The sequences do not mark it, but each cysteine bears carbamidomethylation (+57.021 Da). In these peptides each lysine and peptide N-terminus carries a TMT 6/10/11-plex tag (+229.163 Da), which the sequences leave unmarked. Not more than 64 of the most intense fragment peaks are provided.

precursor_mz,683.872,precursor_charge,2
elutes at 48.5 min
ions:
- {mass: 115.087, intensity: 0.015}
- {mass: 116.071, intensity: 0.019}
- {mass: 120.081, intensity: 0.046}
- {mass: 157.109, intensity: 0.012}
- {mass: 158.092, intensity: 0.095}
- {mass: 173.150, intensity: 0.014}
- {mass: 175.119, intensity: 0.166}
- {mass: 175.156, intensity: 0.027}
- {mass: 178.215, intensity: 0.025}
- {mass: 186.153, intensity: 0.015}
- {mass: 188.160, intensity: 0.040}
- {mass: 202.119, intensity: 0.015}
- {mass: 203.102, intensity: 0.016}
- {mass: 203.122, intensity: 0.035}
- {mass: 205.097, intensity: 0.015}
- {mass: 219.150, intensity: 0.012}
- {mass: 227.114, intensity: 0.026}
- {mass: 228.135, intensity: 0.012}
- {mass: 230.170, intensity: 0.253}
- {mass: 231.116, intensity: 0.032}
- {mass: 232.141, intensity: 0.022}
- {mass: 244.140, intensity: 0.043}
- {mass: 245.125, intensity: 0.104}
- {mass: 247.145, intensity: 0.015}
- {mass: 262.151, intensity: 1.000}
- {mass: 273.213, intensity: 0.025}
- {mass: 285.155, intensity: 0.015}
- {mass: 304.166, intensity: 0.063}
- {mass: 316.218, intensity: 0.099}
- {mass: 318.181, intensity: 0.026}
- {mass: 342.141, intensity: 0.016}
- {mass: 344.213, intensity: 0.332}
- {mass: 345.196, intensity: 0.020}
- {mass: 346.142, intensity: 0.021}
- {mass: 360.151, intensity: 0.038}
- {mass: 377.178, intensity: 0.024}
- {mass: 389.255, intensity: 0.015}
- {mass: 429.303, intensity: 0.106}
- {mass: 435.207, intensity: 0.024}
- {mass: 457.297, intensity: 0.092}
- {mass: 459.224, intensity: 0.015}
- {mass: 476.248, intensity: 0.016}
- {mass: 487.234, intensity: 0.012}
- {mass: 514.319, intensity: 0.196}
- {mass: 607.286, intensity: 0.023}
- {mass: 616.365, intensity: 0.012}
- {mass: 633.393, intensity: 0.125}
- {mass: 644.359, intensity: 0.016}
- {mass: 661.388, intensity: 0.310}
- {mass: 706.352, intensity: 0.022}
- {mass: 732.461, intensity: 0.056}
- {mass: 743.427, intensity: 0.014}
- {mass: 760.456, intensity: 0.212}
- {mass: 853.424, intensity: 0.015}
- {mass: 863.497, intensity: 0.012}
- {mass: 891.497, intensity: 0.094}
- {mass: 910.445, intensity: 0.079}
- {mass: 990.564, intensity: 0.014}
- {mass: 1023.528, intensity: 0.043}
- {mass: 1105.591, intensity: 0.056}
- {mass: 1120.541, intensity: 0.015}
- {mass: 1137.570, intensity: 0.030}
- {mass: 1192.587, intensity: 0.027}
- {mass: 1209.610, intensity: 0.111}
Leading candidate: NIGFVMVDSR (prob. 0.99)
Mods: only the fixed ones
Matched intensity: 88%
Bonds covered: 9 of 9
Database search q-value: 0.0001
Source protein: Calsequestrin-2 (Casq2, O09161)
Ions assigned:
imm(F)	120.081
y1-H2O	157.109
y1-NH3	158.092
y1	175.119
internal-VM-CO	203.122
internal-GF	205.097
internal-FV-CO	219.150
whole tag	230.170
internal-VM	231.116
y2-H2O	244.140
y2-NH3	245.125
internal-FV	247.145
y2	262.151
internal-GFV	304.166
a1	316.218
internal-IGF	318.181
b1	344.213
internal-MVD	346.142
y3-NH3	360.151
y3	377.178
a2	429.303
internal-GFVM	435.207
b2	457.297
y4-NH3	459.224
y4	476.248
b3	514.319
y5	607.286
a4	633.393
b4-NH3	644.359
b4	661.388
y6	706.352
a5	732.461
b5-NH3	743.427
b5	760.456
y7	853.424
a6	863.497
b6	891.497
y8	910.445
b7	990.564
y9	1023.528
b8	1105.591

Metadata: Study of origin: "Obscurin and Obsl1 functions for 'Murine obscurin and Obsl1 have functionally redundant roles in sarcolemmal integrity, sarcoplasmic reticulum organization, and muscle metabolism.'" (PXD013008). Biological source: Mus musculus. Sample conditions: run type: fraction series; material: soleus muscle. Proteins were cut into peptides with trypsin. MS/MS on LTQ Orbitrap Elite, fragmentation by HCD.